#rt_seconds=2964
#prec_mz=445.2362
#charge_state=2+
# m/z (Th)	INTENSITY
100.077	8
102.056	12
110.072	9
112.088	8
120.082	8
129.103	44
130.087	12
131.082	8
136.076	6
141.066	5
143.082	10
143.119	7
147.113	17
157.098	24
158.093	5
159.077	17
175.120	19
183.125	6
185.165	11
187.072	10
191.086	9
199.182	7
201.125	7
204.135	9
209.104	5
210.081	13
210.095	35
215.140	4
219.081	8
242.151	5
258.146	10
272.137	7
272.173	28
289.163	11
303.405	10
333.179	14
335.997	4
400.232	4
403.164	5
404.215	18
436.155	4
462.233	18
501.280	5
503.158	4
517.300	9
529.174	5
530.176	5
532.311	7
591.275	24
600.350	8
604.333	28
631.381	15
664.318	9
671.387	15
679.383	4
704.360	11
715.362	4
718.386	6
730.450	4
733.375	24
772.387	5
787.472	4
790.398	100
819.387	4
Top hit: VGESLAGEK
Confidence: near certain
Modifications: none; Chemical formula: C37H64N10O15; Theoretical neutral mass: 888.4553 Da; Share of listed intensity explained: 42%; Bond coverage: 7 of 8; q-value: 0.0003; Species: Drosophila melanogaster; Order not shown by the fragments: G7-E8
Peaks accounted for: 147.11 -> y1, 333.18 -> y3, 404.22 -> y4, 517.30 -> y5, 604.33 -> y6, 733.38 -> y7, 790.40 -> y8, 157.10 -> b2, 130.09 -> y1-17, 715.36 -> y7-18, 772.39 -> y8-18, 129.10 -> a2, 258.15 -> a3, 242.15 -> internal LAG, 102.06 -> E immonium
Likely also present: ADLEETGR, charge 2, m/z 445.72; its peaks: 175.12 -> y1, 187.07 -> b2, 462.23 -> y4, 591.28 -> y5, 704.36 -> y6, 819.39 -> y7

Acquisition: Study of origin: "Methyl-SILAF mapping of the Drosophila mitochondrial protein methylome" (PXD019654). The sample was obtained from Drosophila melanogaster. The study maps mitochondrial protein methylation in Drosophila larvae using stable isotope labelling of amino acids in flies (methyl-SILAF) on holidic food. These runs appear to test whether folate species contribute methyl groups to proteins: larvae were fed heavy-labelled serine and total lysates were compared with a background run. The enzyme used for digestion was trypsin. Fragmentation by HCD.